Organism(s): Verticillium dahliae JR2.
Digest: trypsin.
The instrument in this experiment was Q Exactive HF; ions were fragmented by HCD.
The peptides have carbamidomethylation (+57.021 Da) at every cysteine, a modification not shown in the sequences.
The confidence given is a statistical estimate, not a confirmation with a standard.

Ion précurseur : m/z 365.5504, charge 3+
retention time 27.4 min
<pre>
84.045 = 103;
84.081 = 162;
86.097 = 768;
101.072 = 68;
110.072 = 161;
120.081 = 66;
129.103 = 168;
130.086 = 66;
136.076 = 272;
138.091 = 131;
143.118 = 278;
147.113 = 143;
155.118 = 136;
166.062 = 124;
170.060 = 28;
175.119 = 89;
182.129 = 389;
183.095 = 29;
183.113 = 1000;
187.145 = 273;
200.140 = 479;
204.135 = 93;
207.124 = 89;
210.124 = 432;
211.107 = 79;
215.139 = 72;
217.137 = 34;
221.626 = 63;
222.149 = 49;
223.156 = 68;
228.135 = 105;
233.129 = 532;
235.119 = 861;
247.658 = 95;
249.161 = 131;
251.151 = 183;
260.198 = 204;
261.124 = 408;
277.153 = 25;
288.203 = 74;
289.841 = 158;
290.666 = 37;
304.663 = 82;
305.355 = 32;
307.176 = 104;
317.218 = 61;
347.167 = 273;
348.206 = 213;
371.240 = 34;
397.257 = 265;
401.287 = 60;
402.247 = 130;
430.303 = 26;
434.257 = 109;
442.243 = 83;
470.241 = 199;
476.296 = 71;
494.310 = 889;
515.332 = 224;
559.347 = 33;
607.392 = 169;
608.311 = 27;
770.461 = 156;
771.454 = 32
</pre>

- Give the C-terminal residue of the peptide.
  K, lysine.

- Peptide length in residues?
  Peptide length = 9 residues.

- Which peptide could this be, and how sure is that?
  QVPYIPHLK, probability 0.99

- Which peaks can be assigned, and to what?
  imm Q-NH3	84.045
imm K-NH3	84.081
imm L/I	86.097
a_1	101.072
imm H	110.072
y_1-H2O	129.103
y_1-NH3	130.086
imm Y	136.076
y_1	147.113
a_2	200.140
b_2-H2O	210.124
b_2-NH3	211.107
b_2	228.135
y_4++	247.658
y_2	260.198
y_7+++	289.841
b_3-H2O	307.176
internal-IPH	348.206
y_3	397.257
y_7++	434.257
b_4-H2O	470.241
y_4-H2O	476.296
y_4	494.310
y_5	607.392
y_6	770.461